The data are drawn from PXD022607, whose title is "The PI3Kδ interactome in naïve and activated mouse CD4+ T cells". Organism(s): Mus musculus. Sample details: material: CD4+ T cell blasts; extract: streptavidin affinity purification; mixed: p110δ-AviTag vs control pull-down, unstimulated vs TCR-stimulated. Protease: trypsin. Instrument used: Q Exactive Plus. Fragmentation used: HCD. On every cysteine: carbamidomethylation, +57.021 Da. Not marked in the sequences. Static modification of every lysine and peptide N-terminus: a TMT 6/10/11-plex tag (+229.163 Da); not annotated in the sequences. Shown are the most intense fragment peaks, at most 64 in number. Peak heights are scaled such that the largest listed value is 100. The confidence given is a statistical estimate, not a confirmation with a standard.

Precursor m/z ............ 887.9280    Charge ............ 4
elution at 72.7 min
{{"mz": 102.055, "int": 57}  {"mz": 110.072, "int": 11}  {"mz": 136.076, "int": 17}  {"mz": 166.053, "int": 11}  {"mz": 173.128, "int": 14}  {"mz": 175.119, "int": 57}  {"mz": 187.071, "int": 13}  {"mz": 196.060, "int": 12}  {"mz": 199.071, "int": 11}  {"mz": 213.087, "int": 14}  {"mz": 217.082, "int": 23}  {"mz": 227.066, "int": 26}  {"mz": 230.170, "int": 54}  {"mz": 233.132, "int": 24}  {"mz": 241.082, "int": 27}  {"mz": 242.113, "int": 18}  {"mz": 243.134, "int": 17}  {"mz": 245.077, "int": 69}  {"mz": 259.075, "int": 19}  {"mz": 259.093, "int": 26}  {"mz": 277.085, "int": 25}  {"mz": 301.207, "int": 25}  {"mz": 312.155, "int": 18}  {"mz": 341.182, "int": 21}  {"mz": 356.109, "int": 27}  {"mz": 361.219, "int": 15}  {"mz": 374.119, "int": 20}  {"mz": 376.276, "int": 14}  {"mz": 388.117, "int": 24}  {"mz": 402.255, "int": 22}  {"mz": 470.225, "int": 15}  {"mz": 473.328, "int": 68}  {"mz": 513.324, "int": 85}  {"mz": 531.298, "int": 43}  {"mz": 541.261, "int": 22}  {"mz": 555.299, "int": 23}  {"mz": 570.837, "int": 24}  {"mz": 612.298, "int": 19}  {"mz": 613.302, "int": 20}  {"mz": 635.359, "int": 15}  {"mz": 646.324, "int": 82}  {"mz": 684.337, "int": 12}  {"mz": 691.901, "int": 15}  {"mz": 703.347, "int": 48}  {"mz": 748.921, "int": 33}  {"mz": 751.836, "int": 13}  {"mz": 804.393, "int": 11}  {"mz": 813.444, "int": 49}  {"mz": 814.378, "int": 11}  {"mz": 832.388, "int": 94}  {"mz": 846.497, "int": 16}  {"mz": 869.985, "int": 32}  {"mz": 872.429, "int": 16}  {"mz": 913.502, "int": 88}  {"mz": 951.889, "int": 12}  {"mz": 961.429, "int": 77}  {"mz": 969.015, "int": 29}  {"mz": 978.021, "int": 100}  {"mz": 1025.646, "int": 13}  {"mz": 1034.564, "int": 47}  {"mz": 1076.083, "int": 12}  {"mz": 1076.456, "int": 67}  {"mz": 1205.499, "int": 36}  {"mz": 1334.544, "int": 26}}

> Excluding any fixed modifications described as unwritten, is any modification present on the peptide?
Affirmative: oxidation on M11.

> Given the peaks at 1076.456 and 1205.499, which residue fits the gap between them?
The residue matching the gap of 129.043 is glutamate (E), residue mass 129.043.

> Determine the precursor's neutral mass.
With 1.00728 as the proton mass, (m/z − 1.00728) × 4 = 3547.683 Da.

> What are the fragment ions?
175.119 y(1), 361.219 y(3), 555.299 y(5), 1025.646 y(7), 513.324 y(7)++, 570.837 y(8)++, 635.359 y(9)++, 691.901 y(10)++, 748.921 y(11)++, 813.444 y(12)++, 869.985 y(13)++, 913.502 y(14)++, 978.021 y(15)++, 1034.564 y(16)++, 301.207 b(1), 402.255 b(2), 531.298 b(3), 646.324 b(4), 703.347 b(5), 832.388 b(6), 961.429 b(7), 1076.456 b(8), 1205.499 b(9), 1334.544 b(10), 969.015 y(15)-H2O++, 814.378 b(6)-H2O, 804.393 a(6), 187.071 int(GE), 199.071 int(ES-H2O), 217.082 int(ES), 227.066 int(ED-H2O), 241.082 int(EE-H2O), 243.134 int(IE), 245.077 int(ED), 259.075 int(EM(+15.99)-H2O), 259.093 int(EE), 277.085 int(EM(+15.99)), 356.109 int(EED-H2O), 374.119 int(EED), 102.055 immonium E, 110.072 immonium H, 230.170 tag ion

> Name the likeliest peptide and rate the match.
ATEDGEEDEEM(+15.99)IESIENLEDLKGHSVR, probability 0.99

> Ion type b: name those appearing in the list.
b1, b2, b3, b4, b5, b6, b7, b8, b9 and b10.

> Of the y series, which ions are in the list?
y1, y3, y5, y7, y8, y9, y10, y11, y12, y13, y14, y15 and y16.